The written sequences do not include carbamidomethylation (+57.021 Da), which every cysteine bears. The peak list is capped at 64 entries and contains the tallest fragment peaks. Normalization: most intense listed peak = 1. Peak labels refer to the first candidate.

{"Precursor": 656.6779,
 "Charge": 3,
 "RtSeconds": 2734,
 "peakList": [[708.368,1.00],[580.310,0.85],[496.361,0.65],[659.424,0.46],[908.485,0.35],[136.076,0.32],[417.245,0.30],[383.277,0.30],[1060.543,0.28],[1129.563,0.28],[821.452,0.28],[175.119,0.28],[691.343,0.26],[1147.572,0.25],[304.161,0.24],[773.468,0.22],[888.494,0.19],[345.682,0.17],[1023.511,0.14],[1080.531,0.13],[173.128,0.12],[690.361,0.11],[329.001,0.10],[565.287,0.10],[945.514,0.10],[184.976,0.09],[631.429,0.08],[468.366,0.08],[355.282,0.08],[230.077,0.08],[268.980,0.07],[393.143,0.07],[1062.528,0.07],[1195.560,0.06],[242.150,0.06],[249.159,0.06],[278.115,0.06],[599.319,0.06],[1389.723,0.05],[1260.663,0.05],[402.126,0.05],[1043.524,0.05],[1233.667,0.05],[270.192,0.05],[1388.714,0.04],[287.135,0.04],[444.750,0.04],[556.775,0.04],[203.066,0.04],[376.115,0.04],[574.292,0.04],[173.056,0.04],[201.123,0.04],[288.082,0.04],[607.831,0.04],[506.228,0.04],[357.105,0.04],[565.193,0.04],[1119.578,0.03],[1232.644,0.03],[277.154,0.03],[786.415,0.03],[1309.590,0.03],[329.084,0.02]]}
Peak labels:
175.119: y1 +R
304.161: y2 +E
417.245: y3 +I
580.310: y4 +Y
708.368: y5 +Q
821.452: y6 +L
908.485: y7 +S
1023.511: y8 +D
1080.531: y9 +G
1195.560: y10 +D
270.192: b2 +RL
383.277: b3 +I
496.361: b4 +L
659.424: b5 +Y
773.468: b6 +N
888.494: b7 +D
444.750: b7++
945.514: b8 +G
1060.543: b9 +D
1147.572: b10 +S
574.292: b10++
1260.663: b11 +L
1388.714: b12 +Q
287.135: y2-NH3
690.361: y5-H2O
691.343: y5-NH3
345.682: y5-H2O++
1062.528: y9-H2O
1043.524: b9-NH3
1129.563: b10-H2O
565.287: b10-H2O++
355.282: a3
468.366: a4
631.429: a5
1119.578: a10
173.056: int(DG)
173.128: int(SL-CO)
201.123: int(SL)
203.066: int(DS)
230.077: int(ND)
242.150: int(LQ)
249.159: int(LY-CO)
277.154: int(LY)
278.115: int(YN)
288.082: int(DGD)
393.143: int(YND)
402.126: int(NDGD)
506.228: int(LYND)
136.076: immonium Y
1389.723: b12 13C
Proposed sequence: RLILYNDGDSLQYIER
Estimated confidence: very strong
Modified residues: none | Bonds covered: 14 of 15 | From protein: Serine/threonine-protein kinase PLK1 (PLK1, P53350) | Position in protein: 441-456

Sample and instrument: Origin (species): Homo sapiens. Fragmentation = HCD.